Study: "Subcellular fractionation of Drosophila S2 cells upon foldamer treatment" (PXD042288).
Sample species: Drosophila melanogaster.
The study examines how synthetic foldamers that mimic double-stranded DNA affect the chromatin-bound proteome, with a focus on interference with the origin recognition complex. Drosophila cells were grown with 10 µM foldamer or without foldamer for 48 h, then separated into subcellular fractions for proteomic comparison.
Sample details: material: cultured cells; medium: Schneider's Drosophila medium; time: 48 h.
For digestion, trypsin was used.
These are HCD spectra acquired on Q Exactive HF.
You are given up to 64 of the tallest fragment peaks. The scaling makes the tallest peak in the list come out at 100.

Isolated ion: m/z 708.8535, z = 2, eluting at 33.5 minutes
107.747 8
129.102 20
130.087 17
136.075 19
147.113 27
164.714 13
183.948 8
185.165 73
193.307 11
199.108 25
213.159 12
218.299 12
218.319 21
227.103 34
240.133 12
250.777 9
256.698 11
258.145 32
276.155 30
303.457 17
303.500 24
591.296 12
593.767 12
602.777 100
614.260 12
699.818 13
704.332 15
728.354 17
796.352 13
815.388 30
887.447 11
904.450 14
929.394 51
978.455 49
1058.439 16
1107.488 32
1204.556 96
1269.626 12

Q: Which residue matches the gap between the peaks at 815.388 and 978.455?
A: Gap: 163.067 | Match: tyrosine (Y) | Residue mass: 163.063

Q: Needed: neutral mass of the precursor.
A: That works out to 1415.692 Da: (m/z − 1.00728) × 2.

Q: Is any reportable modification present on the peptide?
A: Modifications to report: none.

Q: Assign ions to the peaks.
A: 602.777 -> y10++, 1204.556 -> y10, 185.165 -> a2, 978.455 -> y8, 227.103 -> int PE, 1107.488 -> y9, 258.145 -> y2-H2O, 815.388 -> y7, 276.155 -> y2, 147.113 -> y1, 199.108 -> int PE-CO, 129.102 -> y1-H2O, 136.075 -> Y immonium, 728.354 -> y6, 130.087 -> y1-NH3, 213.159 -> b2, 614.260 -> int PEYSH, 593.767 -> y10-H2O++, 591.296 -> y5

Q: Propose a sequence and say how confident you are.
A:
- VIPEYSHSLDEK (99%)